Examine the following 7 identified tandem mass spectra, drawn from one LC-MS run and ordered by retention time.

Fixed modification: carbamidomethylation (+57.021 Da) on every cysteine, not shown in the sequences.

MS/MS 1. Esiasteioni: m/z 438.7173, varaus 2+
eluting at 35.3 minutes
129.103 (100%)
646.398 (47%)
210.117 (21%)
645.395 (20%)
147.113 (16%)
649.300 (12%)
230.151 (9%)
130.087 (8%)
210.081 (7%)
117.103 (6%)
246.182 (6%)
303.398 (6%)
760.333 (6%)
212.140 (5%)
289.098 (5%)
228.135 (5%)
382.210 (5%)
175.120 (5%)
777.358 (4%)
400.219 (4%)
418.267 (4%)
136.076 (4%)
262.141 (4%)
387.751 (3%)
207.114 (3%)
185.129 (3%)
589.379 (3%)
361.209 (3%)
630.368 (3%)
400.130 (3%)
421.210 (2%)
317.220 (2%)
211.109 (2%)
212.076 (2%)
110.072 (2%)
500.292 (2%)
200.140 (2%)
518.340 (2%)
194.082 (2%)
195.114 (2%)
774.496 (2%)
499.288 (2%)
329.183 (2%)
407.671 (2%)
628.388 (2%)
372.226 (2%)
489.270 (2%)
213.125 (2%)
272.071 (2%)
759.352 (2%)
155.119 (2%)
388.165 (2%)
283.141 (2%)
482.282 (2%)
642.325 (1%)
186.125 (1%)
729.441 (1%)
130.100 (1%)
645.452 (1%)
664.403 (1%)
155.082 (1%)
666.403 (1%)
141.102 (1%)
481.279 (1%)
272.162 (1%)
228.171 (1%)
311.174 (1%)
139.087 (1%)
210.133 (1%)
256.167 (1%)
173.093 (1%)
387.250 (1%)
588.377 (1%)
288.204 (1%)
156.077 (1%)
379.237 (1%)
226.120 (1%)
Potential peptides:
- VQCQVDK, firm, 99%
Elemental formula: C35H61N11O13S
Measured neutral mass: 875.420 Da
Stretches of unproven order: none
Annotation: 147.113 is y1; 262.141 is y2; 361.209 is y3; 489.270 is y4; 649.300 is y5; 777.358 is y6; 228.135 is b2; 388.165 is b3; 129.103 is y1-H2O; 130.087 is y1-NH3; 759.352 is y6-H2O; 760.333 is y6-NH3; 211.109 is b2-NH3; 200.140 is a2

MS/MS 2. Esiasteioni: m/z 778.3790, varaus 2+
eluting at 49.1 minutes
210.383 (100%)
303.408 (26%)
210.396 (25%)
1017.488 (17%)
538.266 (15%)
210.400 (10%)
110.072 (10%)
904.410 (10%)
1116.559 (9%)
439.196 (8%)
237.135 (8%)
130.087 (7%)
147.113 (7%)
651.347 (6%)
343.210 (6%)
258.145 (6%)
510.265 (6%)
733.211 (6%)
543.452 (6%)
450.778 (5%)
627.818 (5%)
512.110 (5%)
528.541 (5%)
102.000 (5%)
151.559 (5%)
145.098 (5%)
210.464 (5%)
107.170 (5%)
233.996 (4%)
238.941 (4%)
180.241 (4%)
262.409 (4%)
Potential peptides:
- TAEHVIENQEEQK at M+1, good, 90%
Elemental formula: C64H103N19O26
Measured neutral mass: 1554.743 Da (M+1 peak)
Stretches of unproven order: T1-H4, E7-Q12
Annotation: 147.113 is y1; 904.410 is y7; 1017.488 is y8; 1116.559 is y9; 439.196 is b4; 538.266 is b5; 651.347 is b6; 130.087 is y1-NH3; 258.145 is y2-NH3; 145.098 is a2; 110.072 is imm(H)

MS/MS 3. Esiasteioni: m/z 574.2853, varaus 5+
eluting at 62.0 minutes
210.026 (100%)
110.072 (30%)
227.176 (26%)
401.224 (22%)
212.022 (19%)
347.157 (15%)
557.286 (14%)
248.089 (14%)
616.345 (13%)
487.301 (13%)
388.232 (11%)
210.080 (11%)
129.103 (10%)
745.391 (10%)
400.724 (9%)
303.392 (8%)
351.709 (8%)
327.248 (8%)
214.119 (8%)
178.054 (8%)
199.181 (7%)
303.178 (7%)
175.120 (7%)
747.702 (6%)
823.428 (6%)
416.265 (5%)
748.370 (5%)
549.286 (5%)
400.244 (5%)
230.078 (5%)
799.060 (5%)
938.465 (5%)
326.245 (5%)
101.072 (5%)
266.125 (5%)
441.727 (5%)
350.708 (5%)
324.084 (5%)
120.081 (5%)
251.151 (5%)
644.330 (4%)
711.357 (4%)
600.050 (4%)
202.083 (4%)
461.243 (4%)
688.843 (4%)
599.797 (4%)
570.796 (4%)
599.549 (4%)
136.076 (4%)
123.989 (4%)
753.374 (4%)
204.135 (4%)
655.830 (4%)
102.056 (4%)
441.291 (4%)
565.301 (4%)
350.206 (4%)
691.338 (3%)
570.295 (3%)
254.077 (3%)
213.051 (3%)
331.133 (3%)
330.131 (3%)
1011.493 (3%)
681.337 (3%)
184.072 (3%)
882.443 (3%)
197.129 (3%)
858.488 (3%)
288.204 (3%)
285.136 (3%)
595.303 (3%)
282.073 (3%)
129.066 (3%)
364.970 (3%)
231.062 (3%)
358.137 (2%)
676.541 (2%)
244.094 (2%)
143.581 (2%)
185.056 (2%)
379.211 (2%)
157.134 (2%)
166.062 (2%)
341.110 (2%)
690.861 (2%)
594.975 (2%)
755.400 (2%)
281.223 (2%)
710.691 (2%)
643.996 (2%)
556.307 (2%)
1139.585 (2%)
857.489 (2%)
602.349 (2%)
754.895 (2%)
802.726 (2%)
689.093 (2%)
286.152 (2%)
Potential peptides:
- NDQIHQAEFHHQQIKEHEEAIQR at M+2, firm, 98%
Elemental formula: C122H185N41O40
Measured neutral mass: 2866.390 Da (M+2 peak)
Stretches of unproven order: N1-D2, A7-E8, Q13-I14
Annotation: 175.120 is y1; 303.178 is y2; 416.265 is y3; 487.301 is y4; 616.345 is y5; 745.391 is y6; 882.443 is y7; 441.727 is y7++; 1011.493 is y8; 1139.585 is y9; 570.295 is y9++; 690.861 is y11++; 754.895 is y12++; 823.428 is y13++; 549.286 is y13+++; 594.975 is y14+++; 643.996 is y15+++; 710.691 is y17+++; 753.374 is y18+++; 799.060 is y19+++; 230.078 is b2; 358.137 is b3; 286.152 is y2-NH3; 143.581 is y2-NH3++; 213.051 is b2-NH3; 341.110 is b3-NH3; 202.083 is a2; 330.131 is int(EEA); 379.211 is int(QIH); 101.072 is imm(Q); 102.056 is imm(E); 110.072 is imm(H); 120.081 is imm(F); 570.796 is y9++ iso1; 644.330 is y15+++ iso1; 755.400 is y12++ iso1

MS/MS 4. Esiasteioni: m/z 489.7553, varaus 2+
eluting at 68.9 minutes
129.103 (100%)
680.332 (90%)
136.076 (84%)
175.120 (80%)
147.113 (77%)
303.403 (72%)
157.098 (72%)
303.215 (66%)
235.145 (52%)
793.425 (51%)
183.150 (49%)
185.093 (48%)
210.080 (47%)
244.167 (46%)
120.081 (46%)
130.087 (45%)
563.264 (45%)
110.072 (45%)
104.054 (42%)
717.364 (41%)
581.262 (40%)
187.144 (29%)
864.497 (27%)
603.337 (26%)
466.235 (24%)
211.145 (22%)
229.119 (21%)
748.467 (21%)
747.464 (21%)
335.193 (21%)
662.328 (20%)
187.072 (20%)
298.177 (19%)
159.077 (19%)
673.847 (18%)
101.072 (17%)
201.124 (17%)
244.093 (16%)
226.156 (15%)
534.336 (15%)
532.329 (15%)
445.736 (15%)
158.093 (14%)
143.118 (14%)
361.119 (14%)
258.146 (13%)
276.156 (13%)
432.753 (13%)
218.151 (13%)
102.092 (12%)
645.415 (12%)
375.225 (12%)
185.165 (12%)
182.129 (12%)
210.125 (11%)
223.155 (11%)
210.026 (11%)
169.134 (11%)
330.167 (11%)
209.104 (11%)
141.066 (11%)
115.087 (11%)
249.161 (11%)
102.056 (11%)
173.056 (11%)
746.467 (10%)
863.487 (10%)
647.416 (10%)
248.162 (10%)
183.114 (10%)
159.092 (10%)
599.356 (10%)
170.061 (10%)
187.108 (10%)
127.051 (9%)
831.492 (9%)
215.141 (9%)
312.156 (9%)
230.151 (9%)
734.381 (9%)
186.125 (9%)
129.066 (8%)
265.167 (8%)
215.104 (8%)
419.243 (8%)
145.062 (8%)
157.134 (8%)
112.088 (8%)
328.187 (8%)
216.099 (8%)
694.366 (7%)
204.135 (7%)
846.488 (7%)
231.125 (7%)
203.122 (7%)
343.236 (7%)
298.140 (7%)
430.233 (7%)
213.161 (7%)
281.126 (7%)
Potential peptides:
- SPIVDMSTK at M+1, firm, 99%
Elemental formula: C41H72N10O15S
Measured neutral mass: 977.496 Da (M+1 peak)
Stretches of unproven order: none
Annotation: 147.113 is y1; 248.162 is y2; 335.193 is y3; 466.235 is y4; 581.262 is y5; 680.332 is y6; 445.736 is y8++; 185.093 is b2; 298.177 is b3; 129.103 is y1-H2O; 130.087 is y1-NH3; 230.151 is y2-H2O; 157.098 is a2; 328.187 is int(IVD); 104.054 is imm(M)

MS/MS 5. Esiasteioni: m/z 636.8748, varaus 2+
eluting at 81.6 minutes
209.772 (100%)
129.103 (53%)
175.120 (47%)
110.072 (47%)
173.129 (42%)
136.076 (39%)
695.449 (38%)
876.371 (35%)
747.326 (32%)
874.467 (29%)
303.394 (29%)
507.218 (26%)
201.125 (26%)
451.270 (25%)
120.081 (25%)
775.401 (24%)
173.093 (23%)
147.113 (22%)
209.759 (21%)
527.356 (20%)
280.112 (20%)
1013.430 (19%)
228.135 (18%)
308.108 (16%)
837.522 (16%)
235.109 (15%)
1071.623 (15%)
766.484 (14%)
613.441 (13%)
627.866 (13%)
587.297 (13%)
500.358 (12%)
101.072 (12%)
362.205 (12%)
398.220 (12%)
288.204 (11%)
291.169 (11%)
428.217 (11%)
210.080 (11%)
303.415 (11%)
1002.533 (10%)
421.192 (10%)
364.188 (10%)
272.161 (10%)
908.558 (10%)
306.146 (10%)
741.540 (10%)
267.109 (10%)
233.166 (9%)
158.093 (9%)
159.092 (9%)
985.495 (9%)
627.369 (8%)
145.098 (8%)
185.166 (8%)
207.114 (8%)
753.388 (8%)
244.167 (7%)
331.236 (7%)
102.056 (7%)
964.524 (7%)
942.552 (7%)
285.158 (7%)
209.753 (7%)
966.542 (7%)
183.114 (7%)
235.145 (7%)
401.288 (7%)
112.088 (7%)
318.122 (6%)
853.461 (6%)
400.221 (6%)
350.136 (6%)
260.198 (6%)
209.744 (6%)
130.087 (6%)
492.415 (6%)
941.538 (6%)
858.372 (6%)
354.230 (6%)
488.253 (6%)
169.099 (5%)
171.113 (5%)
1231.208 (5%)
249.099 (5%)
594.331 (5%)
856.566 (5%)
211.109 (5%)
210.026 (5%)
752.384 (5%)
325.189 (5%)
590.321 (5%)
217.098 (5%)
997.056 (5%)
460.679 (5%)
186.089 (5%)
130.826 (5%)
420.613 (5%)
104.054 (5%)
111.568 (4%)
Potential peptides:
- TVYAAAPAPVLAK at M+1, firm, 98%
Elemental formula: C60H98N14O16
Measured neutral mass: 1271.735 Da (M+1 peak)
Stretches of unproven order: T1-V2, P7-A8, P9-V10, L11-A12
Annotation: 147.113 is y1; 331.236 is y3; 527.356 is y5; 695.449 is y7; 766.484 is y8; 837.522 is y9; 908.558 is y10; 1071.623 is y11; 201.125 is b2; 364.188 is b3; 129.103 is y1-H2O; 130.087 is y1-NH3; 183.114 is b2-H2O; 488.253 is b5-H2O; 173.129 is a2; 627.369 is parent-H2O++; 627.866 is parent-NH3++; 306.146 is int(YAA); 136.076 is imm(Y)

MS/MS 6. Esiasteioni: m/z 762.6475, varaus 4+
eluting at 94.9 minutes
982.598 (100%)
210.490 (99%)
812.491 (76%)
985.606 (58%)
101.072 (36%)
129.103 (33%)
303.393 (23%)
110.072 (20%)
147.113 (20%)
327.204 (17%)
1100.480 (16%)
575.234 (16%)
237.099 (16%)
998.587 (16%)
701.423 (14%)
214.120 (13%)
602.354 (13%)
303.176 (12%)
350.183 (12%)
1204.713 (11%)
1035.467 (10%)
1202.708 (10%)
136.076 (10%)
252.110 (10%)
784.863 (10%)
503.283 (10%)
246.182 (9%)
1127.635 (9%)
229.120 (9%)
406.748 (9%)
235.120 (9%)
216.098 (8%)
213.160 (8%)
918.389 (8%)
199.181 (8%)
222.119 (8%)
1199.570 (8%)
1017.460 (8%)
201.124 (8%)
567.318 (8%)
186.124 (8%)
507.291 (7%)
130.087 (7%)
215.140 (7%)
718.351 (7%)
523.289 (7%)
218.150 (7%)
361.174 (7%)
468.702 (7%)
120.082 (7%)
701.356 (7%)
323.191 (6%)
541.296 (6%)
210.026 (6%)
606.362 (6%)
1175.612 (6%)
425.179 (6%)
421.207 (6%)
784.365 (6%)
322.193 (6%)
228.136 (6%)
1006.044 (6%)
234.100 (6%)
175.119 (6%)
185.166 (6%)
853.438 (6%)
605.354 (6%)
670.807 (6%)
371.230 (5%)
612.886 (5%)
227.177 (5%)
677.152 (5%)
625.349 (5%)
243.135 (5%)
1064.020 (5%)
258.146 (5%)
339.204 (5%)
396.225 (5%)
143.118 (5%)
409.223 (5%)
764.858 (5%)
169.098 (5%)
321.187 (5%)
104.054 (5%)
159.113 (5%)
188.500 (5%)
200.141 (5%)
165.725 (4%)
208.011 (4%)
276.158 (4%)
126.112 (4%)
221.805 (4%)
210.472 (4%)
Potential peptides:
- GGHHGEPYTVPHASTYKVESVPQLVEVK at M+2, good, 90%
Elemental formula: C137H209N37O42
Measured neutral mass: 3046.561 Da (M+2 peak)
Stretches of unproven order: G1-H3, H4-E6, P7-T9, P11-A13, S14-T15, Y16-V18, S20-V21, P22-E26
Annotation: 147.113 is y1; 246.182 is y2; 812.491 is y7; 406.748 is y7++; 998.587 is y9; 1127.635 is y10; 1006.044 is y18++; 252.110 is b3; 575.234 is b6; 468.702 is b9++; 1035.467 is b10; 670.807 is b13++; 764.858 is b15++; 129.103 is y1-H2O; 130.087 is y1-NH3; 234.100 is b3-H2O; 918.389 is b9-H2O; 1017.460 is b10-H2O; 339.204 is int(PQL); 567.318 is int(PQLVE); 101.072 is imm(Q); 110.072 is imm(H); 136.076 is imm(Y)

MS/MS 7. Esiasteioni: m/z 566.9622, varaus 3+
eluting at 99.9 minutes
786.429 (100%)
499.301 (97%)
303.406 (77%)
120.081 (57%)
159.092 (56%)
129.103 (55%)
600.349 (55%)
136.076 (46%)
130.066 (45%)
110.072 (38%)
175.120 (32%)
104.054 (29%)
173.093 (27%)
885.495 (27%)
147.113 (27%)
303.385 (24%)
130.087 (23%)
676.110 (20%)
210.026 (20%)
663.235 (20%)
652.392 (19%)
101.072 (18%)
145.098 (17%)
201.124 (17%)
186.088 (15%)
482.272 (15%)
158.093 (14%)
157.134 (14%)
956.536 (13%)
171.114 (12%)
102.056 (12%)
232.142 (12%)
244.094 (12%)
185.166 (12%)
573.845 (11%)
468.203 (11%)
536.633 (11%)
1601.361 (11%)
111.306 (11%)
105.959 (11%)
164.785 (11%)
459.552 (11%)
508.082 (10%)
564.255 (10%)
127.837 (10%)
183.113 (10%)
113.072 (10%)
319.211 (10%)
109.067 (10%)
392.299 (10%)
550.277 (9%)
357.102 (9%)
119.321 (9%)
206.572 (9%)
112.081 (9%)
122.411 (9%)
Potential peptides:
- TAGPTANEAVWTPNLR at M+1, good, 90%
Elemental formula: C74H116N22O24
Measured neutral mass: 1697.865 Da (M+1 peak)
Stretches of unproven order: T1-A2, G3-E8, P13-L15
Annotation: 175.120 is y1; 499.301 is y4; 600.349 is y5; 786.429 is y6; 885.495 is y7; 956.536 is y8; 173.093 is b2; 158.093 is y1-NH3; 482.272 is y4-NH3; 145.098 is a2; 102.056 is imm(E); 159.092 is imm(W)

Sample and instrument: The sample is from Drosophila melanogaster. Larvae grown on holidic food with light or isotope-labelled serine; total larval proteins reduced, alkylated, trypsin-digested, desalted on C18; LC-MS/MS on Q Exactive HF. The proteins underwent trypsin digestion. Note that fragmentation was by HCD.